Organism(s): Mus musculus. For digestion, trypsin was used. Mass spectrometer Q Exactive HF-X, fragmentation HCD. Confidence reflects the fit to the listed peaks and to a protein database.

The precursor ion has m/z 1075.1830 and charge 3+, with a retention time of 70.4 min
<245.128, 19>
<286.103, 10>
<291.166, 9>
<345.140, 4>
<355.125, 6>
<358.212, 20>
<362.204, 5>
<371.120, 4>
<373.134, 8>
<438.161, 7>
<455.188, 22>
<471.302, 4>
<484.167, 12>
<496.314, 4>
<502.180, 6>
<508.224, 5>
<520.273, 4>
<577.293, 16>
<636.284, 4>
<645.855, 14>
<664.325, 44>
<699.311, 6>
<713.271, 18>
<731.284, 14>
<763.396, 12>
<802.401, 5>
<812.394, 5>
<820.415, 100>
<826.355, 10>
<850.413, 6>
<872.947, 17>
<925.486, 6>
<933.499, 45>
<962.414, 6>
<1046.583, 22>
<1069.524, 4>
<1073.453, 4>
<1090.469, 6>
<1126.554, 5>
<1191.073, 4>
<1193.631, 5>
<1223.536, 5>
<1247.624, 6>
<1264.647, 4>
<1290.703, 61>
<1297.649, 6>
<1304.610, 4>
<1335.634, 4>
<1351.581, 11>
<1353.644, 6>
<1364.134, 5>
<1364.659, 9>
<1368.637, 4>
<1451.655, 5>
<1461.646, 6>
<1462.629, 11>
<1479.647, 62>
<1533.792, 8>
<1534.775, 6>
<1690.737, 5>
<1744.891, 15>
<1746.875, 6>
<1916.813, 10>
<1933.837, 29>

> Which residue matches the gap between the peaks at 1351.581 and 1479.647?
The spacing comes out at 128.066. That corresponds to glutamine (Q), residue mass 128.059.

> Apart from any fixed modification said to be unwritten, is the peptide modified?
Yes, the peptide has acetylation on the N-terminus.

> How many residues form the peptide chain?
32 residues in total.

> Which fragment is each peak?
y_3 291.17
y_4 362.20
y_6 520.27
y_7 577.29
y_8 664.33
y_9 763.40
y_10 820.42
y_11 933.50
y_12 1046.58
y_14 1290.70
y_14(2+) 645.86
y_17 1533.79
y_19 1744.89
y_19(2+) 872.95
y_22(2+) 1069.52
y_23(2+) 1126.55
y_26(2+) 1297.65
b_3 286.10
b_4 373.13
b_5 502.18
b_7 731.28
b_11 1223.54
b_12 1351.58
b_13 1479.65
b_15 1690.74
b_18 1933.84
y_10-H2O 802.40
b_4-H2O 355.13
b_5-H2O 484.17
b_7-H2O 713.27
b_8-H2O 826.36
b_13-H2O 1461.65
b_13-NH3 1462.63
b_18-NH3 1916.81
a_4 345.14
a_13 1451.66
internal PF 245.13
internal PFL 358.21
internal PNGGE 455.19
internal QNHQ 508.22

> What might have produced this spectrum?
(+42.01)-AGDSEQTLQNHQQPNGGEPFLIGVSGGTASGK
P(correct): 0.99
Alternatives: none close

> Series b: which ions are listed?
b3, b4, b5, b7, b11, b12, b13, b15 and b18.